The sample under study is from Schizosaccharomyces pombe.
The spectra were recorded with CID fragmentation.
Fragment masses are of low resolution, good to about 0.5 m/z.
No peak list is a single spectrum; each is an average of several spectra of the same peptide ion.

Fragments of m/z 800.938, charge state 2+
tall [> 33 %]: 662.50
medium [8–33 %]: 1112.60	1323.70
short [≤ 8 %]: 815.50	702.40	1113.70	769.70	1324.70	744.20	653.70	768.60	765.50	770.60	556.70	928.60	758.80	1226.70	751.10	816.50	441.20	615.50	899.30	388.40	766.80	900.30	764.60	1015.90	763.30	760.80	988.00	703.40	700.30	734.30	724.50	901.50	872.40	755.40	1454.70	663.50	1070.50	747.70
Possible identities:
#1 NYPNPSIISNIIQK | 99%
Modified residues: none
Molecular formula: C72H117N19O22
Intensity explained: 77%
Backbone bonds with an ion: 6 of 13
Protein's organism: Schizosaccharomyces pombe
Residues whose order the peaks leave open: P3-N4, P5-S6, S9-K14
Labelled peaks: [(702.40, "y6"), (815.50, "y7"), (928.60, "y8"), (1112.60, "y10"), (556.70, "y10 2+"), (1323.70, "y12"), (662.50, "y12 2+"), (744.20, "y13 2+"), (768.60, "b7-H2O"), (703.40, "y6 iso1"), (816.50, "y7 iso1"), (1113.70, "y10 iso1"), (1324.70, "y12 iso1")]